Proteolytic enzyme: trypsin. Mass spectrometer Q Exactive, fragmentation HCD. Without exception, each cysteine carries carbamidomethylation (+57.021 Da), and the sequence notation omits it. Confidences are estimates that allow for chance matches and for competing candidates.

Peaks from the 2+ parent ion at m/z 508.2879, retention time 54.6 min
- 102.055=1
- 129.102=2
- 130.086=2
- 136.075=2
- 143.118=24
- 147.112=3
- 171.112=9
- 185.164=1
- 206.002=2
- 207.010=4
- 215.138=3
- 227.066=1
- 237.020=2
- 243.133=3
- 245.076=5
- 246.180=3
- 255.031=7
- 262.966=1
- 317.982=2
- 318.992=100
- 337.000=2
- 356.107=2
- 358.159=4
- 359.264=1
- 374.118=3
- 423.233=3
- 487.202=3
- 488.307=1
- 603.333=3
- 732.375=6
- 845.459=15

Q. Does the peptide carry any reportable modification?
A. No, none to report.

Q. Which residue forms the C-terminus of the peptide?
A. It is lysine (K).

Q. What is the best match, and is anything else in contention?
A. AVLEDEIVK
Assignment confidence: 99%
Other contenders: -

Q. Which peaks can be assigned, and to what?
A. 147.112 y1, 246.180 y2, 359.264 y3, 488.307 y4, 603.333 y5, 732.375 y6, 845.459 y7, 423.233 y7²⁺, 171.112 b2, 129.102 y1-H2O, 130.086 y1-NH3, 143.118 a2, 356.107 EDE-H2O internal, 358.159 LED internal, 374.118 EDE internal, 487.202 LEDE internal, 102.055 imm E